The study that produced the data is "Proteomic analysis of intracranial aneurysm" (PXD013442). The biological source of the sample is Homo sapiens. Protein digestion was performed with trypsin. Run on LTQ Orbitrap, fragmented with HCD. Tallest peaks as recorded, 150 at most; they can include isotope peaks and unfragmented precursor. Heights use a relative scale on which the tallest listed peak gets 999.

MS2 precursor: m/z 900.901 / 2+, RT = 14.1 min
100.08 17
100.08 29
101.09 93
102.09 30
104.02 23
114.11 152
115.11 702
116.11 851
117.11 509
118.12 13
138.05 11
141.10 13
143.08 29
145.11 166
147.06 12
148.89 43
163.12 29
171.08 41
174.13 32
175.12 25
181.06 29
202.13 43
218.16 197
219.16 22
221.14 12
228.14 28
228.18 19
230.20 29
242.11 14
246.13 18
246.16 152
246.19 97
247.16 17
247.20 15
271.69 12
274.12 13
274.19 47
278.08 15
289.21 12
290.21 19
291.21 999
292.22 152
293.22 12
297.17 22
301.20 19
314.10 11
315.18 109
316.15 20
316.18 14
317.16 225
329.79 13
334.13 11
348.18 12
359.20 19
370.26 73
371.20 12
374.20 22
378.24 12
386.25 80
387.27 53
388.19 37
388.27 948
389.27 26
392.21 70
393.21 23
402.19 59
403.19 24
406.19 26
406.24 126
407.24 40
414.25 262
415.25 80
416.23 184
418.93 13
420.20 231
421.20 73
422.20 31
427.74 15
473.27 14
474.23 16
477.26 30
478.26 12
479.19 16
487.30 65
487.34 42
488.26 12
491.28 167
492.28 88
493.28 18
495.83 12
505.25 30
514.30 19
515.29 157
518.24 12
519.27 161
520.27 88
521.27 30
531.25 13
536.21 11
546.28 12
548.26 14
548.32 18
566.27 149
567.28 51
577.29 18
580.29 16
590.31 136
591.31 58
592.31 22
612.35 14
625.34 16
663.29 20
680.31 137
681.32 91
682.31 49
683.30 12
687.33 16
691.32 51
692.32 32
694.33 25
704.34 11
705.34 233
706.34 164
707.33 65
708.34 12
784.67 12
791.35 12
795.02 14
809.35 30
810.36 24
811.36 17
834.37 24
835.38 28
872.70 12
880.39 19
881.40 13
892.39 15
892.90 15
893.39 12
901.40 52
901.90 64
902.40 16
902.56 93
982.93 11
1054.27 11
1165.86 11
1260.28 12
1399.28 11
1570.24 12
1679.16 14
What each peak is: y1 at 291.21, y2 at 406.24, y3 at 566.27, y4 at 680.31, y5 at 809.35, y6 at 880.39, b1 at 246.16, b2 at 420.20, b3 at 519.27, b4 at 590.31, b5 at 705.34, b6 at 834.37, y1-NH3 at 274.19, y3-H2O at 548.26, y4-NH3 at 663.29, y5-H2O at 791.35, b2-H2O at 402.19, b5-H2O at 687.33, a1 at 218.16, a2 at 392.21, a3 at 491.28, precursor-NH3^2 at 892.39, internal C[Propionamide]V-CO at 246.13, internal C[Propionamide]V at 274.12, cleaved tag at 145.11, reporter ion at 114.11, reporter ion at 115.11, reporter ion at 116.11, reporter ion at 117.11, reporter ion isotope at 118.12, a1 isotope at 219.16, b1 isotope at 247.16, y1 isotope at 292.22, y1 2nd isotope at 293.22, a2 isotope at 393.21, b2-H2O isotope at 403.19, y2 isotope at 407.24, b2 isotope at 421.20, a3 isotope at 492.28, b3 isotope at 520.27, y3 isotope at 567.28, b4 isotope at 591.31, y4 isotope at 681.32, y4 2nd isotope at 682.31, b5 isotope at 706.34, b5 2nd isotope at 707.33, b5 3rd isotope at 708.34, y5 isotope at 810.36, y5 2nd isotope at 811.36, y6 isotope at 881.40
Call: [iTRAQ4plex]-TC[Propionamide]VADESAENC[Carbamidomethyl]DK[iTRAQ4plex] 90%
Elemental formula: C65[13C]6H117N19[15N]2O29S2
Calculated mass: 1799.7909 Da
Bond coverage: 12 of 12
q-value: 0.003